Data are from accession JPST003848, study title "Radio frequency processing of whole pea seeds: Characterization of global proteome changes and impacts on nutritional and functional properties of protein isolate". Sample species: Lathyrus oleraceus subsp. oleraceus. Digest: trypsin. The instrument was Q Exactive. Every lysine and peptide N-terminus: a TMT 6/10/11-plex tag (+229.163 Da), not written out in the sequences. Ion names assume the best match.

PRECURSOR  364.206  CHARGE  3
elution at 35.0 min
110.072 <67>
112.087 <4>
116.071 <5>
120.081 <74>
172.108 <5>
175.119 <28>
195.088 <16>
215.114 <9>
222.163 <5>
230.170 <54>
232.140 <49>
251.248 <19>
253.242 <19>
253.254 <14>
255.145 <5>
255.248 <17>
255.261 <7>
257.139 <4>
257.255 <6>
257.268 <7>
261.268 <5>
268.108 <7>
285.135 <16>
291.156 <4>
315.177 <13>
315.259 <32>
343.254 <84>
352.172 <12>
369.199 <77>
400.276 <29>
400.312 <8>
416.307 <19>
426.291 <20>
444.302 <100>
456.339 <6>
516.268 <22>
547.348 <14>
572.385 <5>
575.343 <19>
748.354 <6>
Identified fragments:
y1 175.119
y2 232.140
y3 369.199
y4 516.268
y6 748.354
b1 343.254
b2 444.302
b3 575.343
y2-NH3 215.114
y3-NH3 352.172
b2-H2O 426.291
a1 315.259
a2 416.307
a3 547.348
int(HG) 195.088
int(FH-CO) 257.139
int(FH) 285.135
immonium H 110.072
immonium R-NH3 112.087
immonium F 120.081
whole tag 230.170
Call: LTMFHGR
Posterior probability: 99%
PTMs: only the fixed ones; Share of listed intensity explained: 80%; Bonds covered: 6 of 6; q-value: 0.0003